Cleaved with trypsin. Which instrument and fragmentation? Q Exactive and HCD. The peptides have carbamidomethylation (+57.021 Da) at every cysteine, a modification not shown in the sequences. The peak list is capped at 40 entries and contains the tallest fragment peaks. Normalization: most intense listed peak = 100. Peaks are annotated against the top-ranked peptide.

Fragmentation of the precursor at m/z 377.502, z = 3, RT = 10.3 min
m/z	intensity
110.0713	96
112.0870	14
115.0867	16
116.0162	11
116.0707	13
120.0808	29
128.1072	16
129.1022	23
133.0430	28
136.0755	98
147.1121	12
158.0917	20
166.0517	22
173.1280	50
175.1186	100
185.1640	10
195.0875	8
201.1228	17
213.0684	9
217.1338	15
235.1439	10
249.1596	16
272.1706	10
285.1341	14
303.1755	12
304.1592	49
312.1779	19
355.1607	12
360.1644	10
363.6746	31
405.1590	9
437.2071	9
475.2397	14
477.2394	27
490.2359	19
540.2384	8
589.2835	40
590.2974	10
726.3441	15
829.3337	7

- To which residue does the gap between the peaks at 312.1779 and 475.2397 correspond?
  The gap amounts to 163.0618; the matching residue is tyrosine (Y) at residue mass 163.0633.

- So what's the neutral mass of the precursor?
  Neutral mass: 1129.484 Da; formula: (m/z − 1.00728) × 3.

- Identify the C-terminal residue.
  Arginine, R.

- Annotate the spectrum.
  175.1186 y(1); 136.0755 immonium Y; 110.0713 immonium H; 589.2835 y(4); 363.6746 y(5)++; 120.0808 immonium F; 133.0430 a(1); 158.0917 y(1)-NH3; 312.1779 y(2); 726.3441 y(5); 285.1341 FH internal; 475.2397 y(3); 112.0870 immonium R-NH3; 355.1607 y(5)-NH3++; 437.2071 y(6)++; 405.1590 b(3)

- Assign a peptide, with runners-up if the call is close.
  CPFHNYHR, probability 0.99

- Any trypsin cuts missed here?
  Zero missed sites.

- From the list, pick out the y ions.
  y1, y2, y3, y4, y5 and y6.

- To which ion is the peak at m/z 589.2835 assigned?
  The ion observed at m/z 589.2835 is y(4). It represents the last 4 residues (NYHR), charge 1+.